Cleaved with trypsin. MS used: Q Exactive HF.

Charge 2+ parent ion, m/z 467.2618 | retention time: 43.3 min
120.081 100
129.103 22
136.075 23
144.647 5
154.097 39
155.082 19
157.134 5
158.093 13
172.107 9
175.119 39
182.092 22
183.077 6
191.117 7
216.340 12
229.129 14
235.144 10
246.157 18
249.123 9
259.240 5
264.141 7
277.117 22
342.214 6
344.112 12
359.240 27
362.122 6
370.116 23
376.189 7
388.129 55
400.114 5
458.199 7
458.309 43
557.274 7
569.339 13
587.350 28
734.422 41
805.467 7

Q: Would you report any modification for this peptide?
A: None to report.

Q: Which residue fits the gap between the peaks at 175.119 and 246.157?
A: The observed gap, 71.038, agrees with the residue mass of alanine (A), 71.037.

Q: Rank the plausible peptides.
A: QAFEVIAR [99%]

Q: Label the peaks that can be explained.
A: 120.081 F immonium | 458.309 y4 | 734.422 y6 | 175.119 y1 | 587.350 y5 | 359.240 y3 | 277.117 int(FE) | 182.092 b2-H2O | 246.157 y2 | 229.129 y2-NH3 | 569.339 y5-H2O | 158.093 y1-NH3 | 172.107 a2 | 249.123 int(FE-CO) | 376.189 int(FEV) | 557.274 b5-H2O | 805.467 y7 | 458.199 b4-H2O | 342.214 y3-NH3 | 183.077 b2-NH3

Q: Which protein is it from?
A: Integral membrane protein (ABL_08863, A0A100IRW0, Aspergillus niger), residues 167 to 174 (shared; other genes: 5).